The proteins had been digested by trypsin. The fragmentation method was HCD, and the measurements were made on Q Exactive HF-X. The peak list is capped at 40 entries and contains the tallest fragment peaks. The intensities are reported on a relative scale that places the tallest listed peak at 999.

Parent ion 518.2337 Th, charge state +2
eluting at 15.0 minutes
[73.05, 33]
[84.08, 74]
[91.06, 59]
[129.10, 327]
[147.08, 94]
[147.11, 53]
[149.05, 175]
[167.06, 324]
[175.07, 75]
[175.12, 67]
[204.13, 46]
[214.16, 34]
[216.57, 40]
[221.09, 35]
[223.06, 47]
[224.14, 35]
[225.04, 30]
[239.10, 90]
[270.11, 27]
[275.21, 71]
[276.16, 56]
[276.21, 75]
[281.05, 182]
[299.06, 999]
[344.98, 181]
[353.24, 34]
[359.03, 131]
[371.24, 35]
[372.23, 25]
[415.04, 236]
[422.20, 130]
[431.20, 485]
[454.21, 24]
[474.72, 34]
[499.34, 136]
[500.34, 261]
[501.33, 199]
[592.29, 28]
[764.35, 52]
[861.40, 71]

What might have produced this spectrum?
1) SSPGDGHGHGK (99%)

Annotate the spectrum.
mz,ion
84.08,imm(K-NH3)
129.10,y1-H2O
147.08,a2
147.11,y1
175.07,b2
204.13,y2
270.11,PGD internal
422.20,y9-H2O(2+)
431.20,y9(2+)
474.72,y10(2+)
592.29,y6
764.35,y8
861.40,y9

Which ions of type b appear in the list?
b2.

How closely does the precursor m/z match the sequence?
The error is -0.1 ppm relative to the theoretical m/z of 518.2338.

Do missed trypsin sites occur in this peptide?
No, none.